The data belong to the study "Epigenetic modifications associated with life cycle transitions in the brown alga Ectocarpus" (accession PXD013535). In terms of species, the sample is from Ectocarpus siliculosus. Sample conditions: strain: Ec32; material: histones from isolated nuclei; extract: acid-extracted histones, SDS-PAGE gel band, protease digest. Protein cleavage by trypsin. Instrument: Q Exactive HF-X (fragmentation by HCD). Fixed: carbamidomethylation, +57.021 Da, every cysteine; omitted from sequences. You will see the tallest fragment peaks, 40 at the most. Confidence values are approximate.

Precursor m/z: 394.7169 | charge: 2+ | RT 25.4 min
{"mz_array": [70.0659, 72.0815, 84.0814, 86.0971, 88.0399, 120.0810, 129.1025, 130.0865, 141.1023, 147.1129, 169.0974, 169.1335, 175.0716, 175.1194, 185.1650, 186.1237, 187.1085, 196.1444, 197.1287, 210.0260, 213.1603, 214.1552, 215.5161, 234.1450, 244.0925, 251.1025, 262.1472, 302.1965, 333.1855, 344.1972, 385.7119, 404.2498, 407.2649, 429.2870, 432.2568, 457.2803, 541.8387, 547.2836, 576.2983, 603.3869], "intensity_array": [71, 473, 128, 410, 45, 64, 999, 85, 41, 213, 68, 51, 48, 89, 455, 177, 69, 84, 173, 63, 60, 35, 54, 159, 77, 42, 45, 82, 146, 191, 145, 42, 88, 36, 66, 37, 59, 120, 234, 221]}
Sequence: QLDVASR
ID confidence: confident, 99%
Other possibilities: nothing close
Modifications: none; Mass error: +0.5 ppm; Cleavages seen: 5 of 6; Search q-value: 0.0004; Source protein: Methyltransferase type 11 domain-containing protein (Esi_0017_0197, D7FMQ8); Location: 260-266; Measured neutral mass: 787.419 Da
Identified fragments: imm(V) (72.0815); imm(L/I) (86.0971); imm(D) (88.0399); y1 (175.1194); a2 (214.1552); y2 (262.1472); y3 (333.1855); prec-H2O^2 (385.7119); y4 (432.2568); y5 (547.2836)